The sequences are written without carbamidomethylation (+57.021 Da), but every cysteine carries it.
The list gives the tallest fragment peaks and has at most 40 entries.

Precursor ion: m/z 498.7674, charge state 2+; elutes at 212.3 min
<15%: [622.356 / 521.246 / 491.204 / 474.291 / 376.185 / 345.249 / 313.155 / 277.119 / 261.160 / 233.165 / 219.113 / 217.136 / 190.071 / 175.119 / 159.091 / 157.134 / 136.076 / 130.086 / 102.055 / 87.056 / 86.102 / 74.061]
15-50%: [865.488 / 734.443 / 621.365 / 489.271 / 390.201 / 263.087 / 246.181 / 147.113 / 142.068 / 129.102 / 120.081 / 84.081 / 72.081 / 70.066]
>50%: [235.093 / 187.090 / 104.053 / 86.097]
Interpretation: MMLFEVVK [almost certain]
Elemental formula: C46H77N9O11S2
Error: +1.9 ppm
Cleavages seen: 7 of 7
Organism: Homo sapiens
Residues whose order the peaks leave open: none
Labelled peaks:
72.081 → immonium V
84.081 → immonium K-NH3
86.097 → immonium L/I
102.055 → immonium E
104.053 → immonium M
120.081 → immonium F
129.102 → y1-H2O
130.086 → y1-NH3
147.113 → y1
233.165 → internal-LF-CO
235.093 → a2
246.181 → y2
261.160 → internal-LF
263.087 → b2
277.119 → internal-FE
345.249 → y3
376.185 → internal-FEV
390.201 → internal-LFE
474.291 → y4
489.271 → internal-LFEV
521.246 → internal-MLFE
621.365 → y5
734.443 → y6
865.488 → y7

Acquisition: Biological source: Homo sapiens. Recorded for this sample: material: peripheral blood mononuclear cell nuclear extract; treatment: none (nuclear proteome); extract: nuclear extract, FASP digest; method: label-free, SAX fractionation; fraction: SAX pH 8. Fragmentation was done with HCD.